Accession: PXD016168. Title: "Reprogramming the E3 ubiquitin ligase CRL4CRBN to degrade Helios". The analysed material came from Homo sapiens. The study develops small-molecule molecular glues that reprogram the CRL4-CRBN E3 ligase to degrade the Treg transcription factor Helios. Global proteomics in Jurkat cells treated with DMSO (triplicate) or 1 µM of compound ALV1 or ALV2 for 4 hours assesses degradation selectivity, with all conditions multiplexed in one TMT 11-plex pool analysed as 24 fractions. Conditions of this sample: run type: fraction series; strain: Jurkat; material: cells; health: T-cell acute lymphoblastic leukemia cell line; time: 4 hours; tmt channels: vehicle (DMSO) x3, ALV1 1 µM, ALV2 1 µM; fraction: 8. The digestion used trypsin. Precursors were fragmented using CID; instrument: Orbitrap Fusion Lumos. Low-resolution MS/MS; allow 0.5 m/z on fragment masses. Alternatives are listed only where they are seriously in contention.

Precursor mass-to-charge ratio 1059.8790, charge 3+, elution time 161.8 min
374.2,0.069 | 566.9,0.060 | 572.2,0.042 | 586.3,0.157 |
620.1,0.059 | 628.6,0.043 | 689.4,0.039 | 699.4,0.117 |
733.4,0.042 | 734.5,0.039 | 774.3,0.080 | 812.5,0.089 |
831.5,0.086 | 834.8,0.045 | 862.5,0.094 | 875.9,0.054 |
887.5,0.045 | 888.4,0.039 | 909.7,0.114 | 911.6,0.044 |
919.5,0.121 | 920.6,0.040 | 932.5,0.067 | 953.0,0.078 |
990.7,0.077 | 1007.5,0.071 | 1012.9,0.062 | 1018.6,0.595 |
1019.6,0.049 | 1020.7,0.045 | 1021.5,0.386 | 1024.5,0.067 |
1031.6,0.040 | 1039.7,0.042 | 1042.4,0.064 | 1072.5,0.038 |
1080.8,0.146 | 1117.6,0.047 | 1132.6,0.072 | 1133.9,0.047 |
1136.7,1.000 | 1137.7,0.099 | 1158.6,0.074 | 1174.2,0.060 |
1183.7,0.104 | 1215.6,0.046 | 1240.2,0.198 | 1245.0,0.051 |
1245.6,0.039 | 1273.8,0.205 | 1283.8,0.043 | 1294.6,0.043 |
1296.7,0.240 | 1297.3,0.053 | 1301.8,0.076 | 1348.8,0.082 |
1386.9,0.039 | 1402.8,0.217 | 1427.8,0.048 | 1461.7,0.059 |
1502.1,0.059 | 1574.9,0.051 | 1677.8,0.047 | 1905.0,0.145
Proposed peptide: [+229.1629]-FENLEGVPSVC[+57.0215]SENIHPQVLLPDQAR (99%)
Theoretical neutral mass: 3176.6127 Da; Bond coverage: 16 of 25; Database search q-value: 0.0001; Organism: Homo sapiens
Fragment annotation:
374.2  y3+
586.3  y5+
699.4  y6+
812.5  y7+
911.6  y8+
1039.7  y9+
1136.7  y10+
1273.8  y11+
1386.9  y12+
1080.8  y19++
1158.6  y21++
733.4  b4+
862.5  b5+
919.5  b6+
1018.6  b7+
1301.8  b10+
1461.7  b11+
1677.8  b13+
1905.0  b15+
953.0  b15++
1021.5  b16++
1183.7  b19++
1240.2  b20++
1296.7  b21++
1402.8  b23++
1283.8  b10-H2O+
887.5  b14-H2O++
920.6  b6+ M+1
1019.6  b7+ M+1
1137.7  y10+ M+1